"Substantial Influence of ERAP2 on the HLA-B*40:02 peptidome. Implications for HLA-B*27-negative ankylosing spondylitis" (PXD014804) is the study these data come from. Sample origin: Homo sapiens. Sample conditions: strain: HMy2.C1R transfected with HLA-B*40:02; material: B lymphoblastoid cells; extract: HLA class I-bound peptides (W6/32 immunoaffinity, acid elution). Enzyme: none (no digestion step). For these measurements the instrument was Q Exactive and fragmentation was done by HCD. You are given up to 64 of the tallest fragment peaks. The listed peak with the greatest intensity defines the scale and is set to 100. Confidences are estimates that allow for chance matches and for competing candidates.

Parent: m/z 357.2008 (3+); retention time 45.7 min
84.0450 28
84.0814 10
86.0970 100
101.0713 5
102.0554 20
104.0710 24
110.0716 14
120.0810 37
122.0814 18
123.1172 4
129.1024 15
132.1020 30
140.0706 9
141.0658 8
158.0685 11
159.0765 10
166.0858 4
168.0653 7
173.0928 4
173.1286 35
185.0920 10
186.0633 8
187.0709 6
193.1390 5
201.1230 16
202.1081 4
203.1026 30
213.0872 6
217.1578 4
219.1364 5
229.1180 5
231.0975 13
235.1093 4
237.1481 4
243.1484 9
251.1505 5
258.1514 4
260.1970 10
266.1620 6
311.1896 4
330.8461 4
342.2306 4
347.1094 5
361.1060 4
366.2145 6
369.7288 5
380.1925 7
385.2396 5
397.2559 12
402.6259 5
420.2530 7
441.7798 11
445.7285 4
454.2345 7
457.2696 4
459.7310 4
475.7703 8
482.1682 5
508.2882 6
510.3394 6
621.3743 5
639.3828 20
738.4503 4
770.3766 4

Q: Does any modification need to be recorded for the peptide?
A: No, nothing to report.

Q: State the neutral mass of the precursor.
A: Using (m/z − 1.00728) × 3, the mass is 1068.581 Da.

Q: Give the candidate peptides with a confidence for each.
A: TETVELHKL
Reliability: very strong

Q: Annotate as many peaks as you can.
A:
m/z 84.0450: Imm-E-H2O
m/z 84.0814: Imm-K-NH3
m/z 86.0970: Imm-L/I
m/z 102.0554: Imm-E
m/z 110.0716: Imm-H
m/z 132.1020: y1+
m/z 203.1026: a2+
m/z 213.0872: b2-H2O+
m/z 231.0975: b2+
m/z 260.1970: y2+
m/z 311.1896: y5-H2O++
m/z 369.7288: y6++
m/z 380.1925: int(ELH)
m/z 397.2559: y3+
m/z 420.2530: y7++
m/z 475.7703: y8-H2O++
m/z 508.2882: int(ELHK)
m/z 510.3394: y4+
m/z 621.3743: y5-H2O+
m/z 639.3828: y5+
m/z 738.4503: y6+

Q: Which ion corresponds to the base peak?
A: The m/z 86.0970 peak is Imm-L/I, meaning the immonium ion of leucine or isoleucine.

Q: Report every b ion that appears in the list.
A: b2.

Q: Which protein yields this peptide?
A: SAP domain-containing ribonucleoprotein (SARNP, P82979), residues 3 to 11.

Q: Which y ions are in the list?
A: y1, y2, y3, y4, y5, y6 and y7.